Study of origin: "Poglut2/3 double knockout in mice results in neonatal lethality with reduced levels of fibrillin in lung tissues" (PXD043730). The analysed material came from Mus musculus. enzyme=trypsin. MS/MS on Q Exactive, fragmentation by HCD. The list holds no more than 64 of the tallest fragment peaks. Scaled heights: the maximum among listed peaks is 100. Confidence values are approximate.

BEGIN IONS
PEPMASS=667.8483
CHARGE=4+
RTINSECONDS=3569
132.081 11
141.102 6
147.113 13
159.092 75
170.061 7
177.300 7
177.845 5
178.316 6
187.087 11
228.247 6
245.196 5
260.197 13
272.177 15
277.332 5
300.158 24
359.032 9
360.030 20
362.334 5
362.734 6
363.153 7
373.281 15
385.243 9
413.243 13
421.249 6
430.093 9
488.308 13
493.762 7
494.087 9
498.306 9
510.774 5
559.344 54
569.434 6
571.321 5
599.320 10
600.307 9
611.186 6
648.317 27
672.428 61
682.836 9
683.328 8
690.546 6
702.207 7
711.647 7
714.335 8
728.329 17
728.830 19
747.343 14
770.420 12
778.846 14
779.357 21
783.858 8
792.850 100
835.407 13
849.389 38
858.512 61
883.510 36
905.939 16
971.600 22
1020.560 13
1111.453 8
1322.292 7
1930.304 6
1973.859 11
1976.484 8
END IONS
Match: LRLDSNALHC[Carbamidomethyl]DC[Carbamidomethyl]EILWLADLLK
Chance of being right: 99%
Modified residues: carbamidomethylation on C10 and carbamidomethylation on C12
Molecular formula: C117H190N32O35S2
Share of listed intensity explained: 66%
Cleavages seen: 15 of 21
Taxon: Mus musculus
Precursor neutral mass: 2667.364 Da
Order taken from the database: L1-D4, S5-A7, C10-D11
Peak labels:
| m/z | ion |
|---|---|
| 147.113 | y1+ |
| 260.197 | y2+ |
| 373.281 | y3+ |
| 488.308 | y4+ |
| 559.344 | y5+ |
| 672.428 | y6+ |
| 858.512 | y7+ |
| 971.600 | y8+ |
| 498.306 | b4+ |
| 770.420 | b7+ |
| 883.510 | b8+ |
| 1020.560 | b9+ |
| 510.774 | b9++ |
| 648.317 | b11++ |
| 728.329 | b12++ |
| 792.850 | b13++ |
| 849.389 | b14++ |
| 905.939 | b15++ |
| 421.249 | y7-NH3++ |
| 783.858 | b13-H2O++ |
| 300.158 | internal LAD |
| 413.243 | internal LADL |
| 159.092 | immonium W |
| 728.830 | b12++ 13C |